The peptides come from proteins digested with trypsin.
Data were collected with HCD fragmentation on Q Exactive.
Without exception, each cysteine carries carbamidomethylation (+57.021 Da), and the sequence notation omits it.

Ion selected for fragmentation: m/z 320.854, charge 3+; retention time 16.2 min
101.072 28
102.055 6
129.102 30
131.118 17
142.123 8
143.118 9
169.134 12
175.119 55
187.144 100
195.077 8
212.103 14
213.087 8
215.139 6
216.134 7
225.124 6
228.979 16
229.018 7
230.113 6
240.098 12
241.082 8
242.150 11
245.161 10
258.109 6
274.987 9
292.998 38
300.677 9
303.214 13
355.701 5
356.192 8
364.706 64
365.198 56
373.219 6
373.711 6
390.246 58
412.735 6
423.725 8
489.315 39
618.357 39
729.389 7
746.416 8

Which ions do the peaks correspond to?
175.12 y(1), 303.21 y(2), 390.25 y(3), 489.32 y(4), 245.16 y(4)++, 618.36 y(5), 746.42 y(6), 373.71 y(6)++, 215.14 b(2), 373.22 y(3)-NH3, 300.68 y(5)-H2O++, 729.39 y(6)-NH3, 364.71 y(6)-H2O++, 365.20 y(6)-NH3++, 187.14 a(2), 216.13 int. SK, 230.11 int. QE-CO, 240.10 int. QE-H2O, 242.15 int. LQ, 258.11 int. QE, 101.07 Q immonium, 102.06 E immonium

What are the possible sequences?
TLQEVSKR
ID confidence: confident, 99%

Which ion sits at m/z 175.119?
The peak at m/z 175.119 is y(1): the last residue (R), charge 1+.

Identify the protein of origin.
Tr-type G domain-containing protein (A0A1I8GCB3), residues 91 to 98; it is shared, with other genes numbering 9.